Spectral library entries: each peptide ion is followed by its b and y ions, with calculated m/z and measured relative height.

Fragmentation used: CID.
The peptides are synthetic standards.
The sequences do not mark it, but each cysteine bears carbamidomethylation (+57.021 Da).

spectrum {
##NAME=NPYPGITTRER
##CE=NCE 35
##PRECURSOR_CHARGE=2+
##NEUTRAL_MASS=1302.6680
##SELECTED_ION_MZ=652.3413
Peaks
* 212.103 -> 6 b2,
* 304.162 -> 3 y2,
* 375.166 -> 39 b3,
* 416.735 -> 3 y7(2+),
* 465.262 -> 82 y8(2+),
* 529.241 -> 6 b5,
* 546.793 -> 97 y9(2+),
* 561.310 -> 6 y4,
* 565.285 -> 3 b10(2+),
* 595.320 -> 58 y10(2+),
* 662.358 -> 6 y5,
* 775.442 -> 3 y6,
* 832.464 -> 9 y7,
* 929.516 -> 100 y8,
* 1000.521 -> 3 b9,
* 1092.580 -> 6 y9,
* 1129.564 -> 39 b10
}

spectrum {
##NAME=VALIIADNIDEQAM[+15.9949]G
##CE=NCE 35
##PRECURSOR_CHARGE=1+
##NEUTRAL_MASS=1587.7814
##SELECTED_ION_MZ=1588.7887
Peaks
* 510.365 -> 3 b5,
* 581.402 -> 7 b6,
* 666.240 -> 4 y6,
* 696.429 -> 6 b7,
* 779.324 -> 5 y7,
* 810.472 -> 31 b8,
* 893.367 -> 14 y8,
* 923.556 -> 55 b9,
* 1008.394 -> 13 y9,
* 1038.583 -> 11 b10,
* 1079.431 -> 25 y10,
* 1167.626 -> 38 b11,
* 1192.515 -> 16 y11,
* 1295.684 -> 72 b12,
* 1305.599 -> 6 y12,
* 1366.721 -> 100 b13,
* 1418.683 -> 11 y13,
* 1513.757 -> 88 b14
}

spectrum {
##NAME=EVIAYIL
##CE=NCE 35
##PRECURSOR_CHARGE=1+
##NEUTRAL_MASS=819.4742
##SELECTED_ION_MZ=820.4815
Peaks
* 342.202 -> 1 b3,
* 408.249 -> 1 y3,
* 413.239 -> 5 b4,
* 479.286 -> 2 y4,
* 576.303 -> 52 b5,
* 592.370 -> 3 y5,
* 689.387 -> 100 b6
}

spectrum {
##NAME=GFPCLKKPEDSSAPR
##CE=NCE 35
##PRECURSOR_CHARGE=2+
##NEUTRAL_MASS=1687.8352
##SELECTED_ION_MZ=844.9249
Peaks
* 272.172 -> 1 y2,
* 343.209 -> 2 y3,
* 462.181 -> 2 b4,
* 517.273 -> 38 y5,
* 575.265 -> 13 b5,
* 614.338 -> 2 y11(2+),
* 632.300 -> 8 y6,
* 694.354 -> 2 y12(2+),
* 703.360 -> 4 b6,
* 742.880 -> 100 y13(2+),
* 761.342 -> 1 y7,
* 816.414 -> 4 y14(2+),
* 831.455 -> 16 b7,
* 858.395 -> 75 y8,
* 986.490 -> 44 y9,
* 1057.550 -> 2 b9,
* 1114.585 -> 21 y10,
* 1172.577 -> 19 b10,
* 1227.669 -> 4 y11,
* 1387.700 -> 2 y12,
* 1417.678 -> 2 b13
}

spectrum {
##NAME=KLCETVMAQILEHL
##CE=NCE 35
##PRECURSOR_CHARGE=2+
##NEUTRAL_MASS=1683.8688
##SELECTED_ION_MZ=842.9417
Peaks
* 242.186 -> 1 b2,
* 269.161 -> 20 y2,
* 398.203 -> 12 y3,
* 402.217 -> 2 b3,
* 412.237 -> 1 y7(2+),
* 467.230 -> 3 b8(2+),
* 477.758 -> 1 y8(2+),
* 511.287 -> 24 y4,
* 531.260 -> 10 b4,
* 577.816 -> 4 y10(2+),
* 587.802 -> 6 b10(2+),
* 624.372 -> 20 y5,
* 632.307 -> 10 b5,
* 642.337 -> 4 y11(2+),
* 644.344 -> 3 b11(2+),
* 708.865 -> 6 b12(2+),
* 722.352 -> 5 y12(2+),
* 731.376 -> 28 b6,
* 752.430 -> 13 y6,
* 777.394 -> 100 b13(2+),
* 778.894 -> 10 y13(2+),
* 823.467 -> 45 y7,
* 862.416 -> 16 b7,
* 933.453 -> 22 b8,
* 954.508 -> 62 y8,
* 1053.576 -> 30 y9,
* 1061.512 -> 26 b9,
* 1154.624 -> 31 y10,
* 1174.596 -> 44 b10,
* 1283.666 -> 15 y11,
* 1287.680 -> 39 b11,
* 1416.723 -> 81 b12,
* 1443.697 -> 33 y12,
* 1556.781 -> 13 y13
}

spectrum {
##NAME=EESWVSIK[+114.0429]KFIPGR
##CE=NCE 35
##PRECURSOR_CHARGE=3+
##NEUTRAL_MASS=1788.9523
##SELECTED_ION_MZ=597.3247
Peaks
* 259.092 -> 2 b2,
* 329.193 -> 37 y3,
* 442.277 -> 9 y4,
* 480.293 -> 13 y7(2+),
* 532.204 -> 2 b4,
* 536.835 -> 9 y8(2+),
* 537.267 -> 6 b8(2+),
* 580.351 -> 93 y9(2+),
* 589.346 -> 11 y5,
* 629.885 -> 100 y10(2+),
* 631.272 -> 12 b5,
* 674.848 -> 2 b10(2+),
* 717.441 -> 3 y6,
* 718.304 -> 4 b6,
* 722.925 -> 30 y11(2+),
* 731.390 -> 6 b11(2+),
* 766.441 -> 42 y12(2+),
* 779.917 -> 2 b12(2+),
* 808.428 -> 1 b13(2+),
* 831.388 -> 13 b7
}

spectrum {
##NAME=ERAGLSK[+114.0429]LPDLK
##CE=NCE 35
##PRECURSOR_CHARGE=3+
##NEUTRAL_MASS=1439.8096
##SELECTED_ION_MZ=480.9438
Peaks
* 147.113 -> 1 y1,
* 260.197 -> 62 y2,
* 286.151 -> 3 b2,
* 293.184 -> 4 y5(2+),
* 357.188 -> 4 b3,
* 375.224 -> 2 y3,
* 414.210 -> 13 b4,
* 428.735 -> 11 b7(2+),
* 457.769 -> 12 y7(2+),
* 472.277 -> 62 y4,
* 485.277 -> 2 b8(2+),
* 527.294 -> 20 b5,
* 533.804 -> 6 b9(2+),
* 542.822 -> 1 y9(2+),
* 578.340 -> 4 y10(2+),
* 585.361 -> 27 y5,
* 591.317 -> 100 b10(2+),
* 614.326 -> 12 b6,
* 647.859 -> 8 b11(2+),
* 656.391 -> 2 y11(2+),
* 827.499 -> 2 y6,
* 856.464 -> 4 b7,
* 969.548 -> 5 b8
}